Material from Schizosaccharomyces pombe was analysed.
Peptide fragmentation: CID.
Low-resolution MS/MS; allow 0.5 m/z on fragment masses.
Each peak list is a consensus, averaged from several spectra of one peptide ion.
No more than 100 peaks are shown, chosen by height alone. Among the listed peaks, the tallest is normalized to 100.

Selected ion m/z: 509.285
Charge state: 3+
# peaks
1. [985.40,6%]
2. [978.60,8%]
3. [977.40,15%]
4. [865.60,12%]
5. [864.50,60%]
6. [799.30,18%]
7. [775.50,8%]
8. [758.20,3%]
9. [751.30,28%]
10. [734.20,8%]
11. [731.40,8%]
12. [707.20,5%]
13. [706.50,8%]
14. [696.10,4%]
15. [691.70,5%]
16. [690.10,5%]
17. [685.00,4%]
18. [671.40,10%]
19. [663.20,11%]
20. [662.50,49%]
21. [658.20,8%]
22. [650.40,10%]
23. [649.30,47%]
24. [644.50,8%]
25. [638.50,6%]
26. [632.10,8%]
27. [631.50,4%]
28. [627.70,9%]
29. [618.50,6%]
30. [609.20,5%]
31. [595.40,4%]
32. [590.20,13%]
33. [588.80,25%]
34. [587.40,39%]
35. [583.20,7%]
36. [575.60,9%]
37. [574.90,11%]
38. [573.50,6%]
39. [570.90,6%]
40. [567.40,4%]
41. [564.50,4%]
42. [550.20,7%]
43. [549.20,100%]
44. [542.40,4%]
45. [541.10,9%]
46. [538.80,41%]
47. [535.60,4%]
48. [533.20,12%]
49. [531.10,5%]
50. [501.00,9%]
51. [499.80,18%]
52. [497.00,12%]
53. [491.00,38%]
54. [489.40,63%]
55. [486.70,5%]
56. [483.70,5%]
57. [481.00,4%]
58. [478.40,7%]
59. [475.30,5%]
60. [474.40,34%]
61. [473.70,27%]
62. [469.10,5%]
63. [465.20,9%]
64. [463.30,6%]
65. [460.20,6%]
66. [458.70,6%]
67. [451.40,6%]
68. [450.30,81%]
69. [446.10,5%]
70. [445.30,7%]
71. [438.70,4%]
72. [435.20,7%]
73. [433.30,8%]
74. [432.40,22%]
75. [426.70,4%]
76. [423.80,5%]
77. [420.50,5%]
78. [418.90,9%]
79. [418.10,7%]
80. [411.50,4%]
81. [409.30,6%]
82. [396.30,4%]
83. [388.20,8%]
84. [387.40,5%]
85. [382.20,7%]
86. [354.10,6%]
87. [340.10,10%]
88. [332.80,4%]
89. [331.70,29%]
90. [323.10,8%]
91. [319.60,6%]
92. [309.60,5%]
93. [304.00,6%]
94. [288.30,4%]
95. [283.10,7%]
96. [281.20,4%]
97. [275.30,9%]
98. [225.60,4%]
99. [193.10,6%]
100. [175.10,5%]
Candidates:
1. LADQLPLILVC[+57.0215]DR (secure)
PTMs: carbamidomethylation on C11
Formula: C67H116N18O20S
Explained intensity: 44%
Backbone bonds with an ion: 7 of 12
Species: Schizosaccharomyces pombe
Fragment annotation: y1 at 175.10 | y4^2 at 275.30 | y5^2 at 331.70 | y6^2 at 388.20 | y3 at 450.30 | y3 M+1 at 451.40 | b9^2 at 489.40 | b10^2 at 538.80 | b5 or y9-H2O^2 at 541.10 | y4 at 549.20 | y4 M+1 at 550.20 | y5 at 662.50 | y11^2 at 671.40 | b7 at 751.30 | y6 at 775.50 | b8 at 864.50 | b8 M+1 at 865.60 | b9 at 977.40 | b9 M+1 at 978.60 | y8 at 985.40